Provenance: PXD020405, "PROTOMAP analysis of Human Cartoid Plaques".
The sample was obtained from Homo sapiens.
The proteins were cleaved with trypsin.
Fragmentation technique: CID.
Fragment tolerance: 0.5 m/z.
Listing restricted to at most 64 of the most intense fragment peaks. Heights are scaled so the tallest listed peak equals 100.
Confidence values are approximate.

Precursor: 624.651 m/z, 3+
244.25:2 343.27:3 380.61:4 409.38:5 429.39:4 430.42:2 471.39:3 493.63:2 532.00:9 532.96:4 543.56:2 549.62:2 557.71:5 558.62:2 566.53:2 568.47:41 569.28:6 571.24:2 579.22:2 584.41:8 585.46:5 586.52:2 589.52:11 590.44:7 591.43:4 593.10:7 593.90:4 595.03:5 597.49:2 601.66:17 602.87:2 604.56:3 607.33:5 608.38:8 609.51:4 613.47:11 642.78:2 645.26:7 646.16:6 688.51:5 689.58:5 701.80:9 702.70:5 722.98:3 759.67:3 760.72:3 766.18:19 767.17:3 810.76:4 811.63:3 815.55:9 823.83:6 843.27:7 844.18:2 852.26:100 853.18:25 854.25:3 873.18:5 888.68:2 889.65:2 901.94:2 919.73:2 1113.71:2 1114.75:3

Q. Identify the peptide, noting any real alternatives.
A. AVGDKLPEC(+71.04)EAVC(+57.02)GKPK
Assignment confidence: 90%

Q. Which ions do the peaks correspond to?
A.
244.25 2 y(2)
343.27 3 b(4)
380.61 4 unassigned
409.38 5 unassigned
429.39 4 y(4)
430.42 2 unassigned
471.39 3 b(5)
493.63 2 unassigned
532.00 9 y(9)++
532.96 4 unassigned
543.56 2 unassigned
549.62 2 unassigned
557.71 5 unassigned
558.62 2 unassigned
566.53 2 unassigned
568.47 41 unassigned
569.28 6 unassigned
571.24 2 unassigned
579.22 2 unassigned
584.41 8 b(6)
585.46 5 unassigned
586.52 2 unassigned
589.52 11 y(5)
590.44 7 unassigned
591.43 4 unassigned
593.10 7 b(11)++
593.90 4 unassigned
595.03 5 unassigned
597.49 2 unassigned
601.66 17 unassigned
602.87 2 unassigned
604.56 3 unassigned
607.33 5 unassigned
608.38 8 unassigned
609.51 4 unassigned
613.47 11 unassigned
642.78 2 unassigned
645.26 7 unassigned
646.16 6 unassigned
688.51 5 y(6)
689.58 5 unassigned
701.80 9 y(12)++
702.70 5 unassigned
722.98 3 unassigned
759.67 3 y(7)
760.72 3 unassigned
766.18 19 unassigned
767.17 3 unassigned
810.76 4 unassigned
811.63 3 unassigned
815.55 9 unassigned
823.83 6 unassigned
843.27 7 unassigned
844.18 2 unassigned
852.26 100 unassigned
853.18 25 unassigned
854.25 3 unassigned
873.18 5 unassigned
888.68 2 y(8)
889.65 2 unassigned
901.94 2 unassigned
919.73 2 unassigned
1113.71 2 b(10)
1114.75 3 unassigned

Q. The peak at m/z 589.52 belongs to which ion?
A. For m/z 589.52, the assignment is y(5): the last 5 residues (CGKPK), charge 1+.

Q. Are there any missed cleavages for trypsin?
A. 1, after K5.

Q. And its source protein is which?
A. Haptoglobin (HP, P00738), residues 137 to 153 (other genes whose proteins hold it: 1).

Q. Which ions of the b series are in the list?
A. b4, b5, b6, b10 and b11.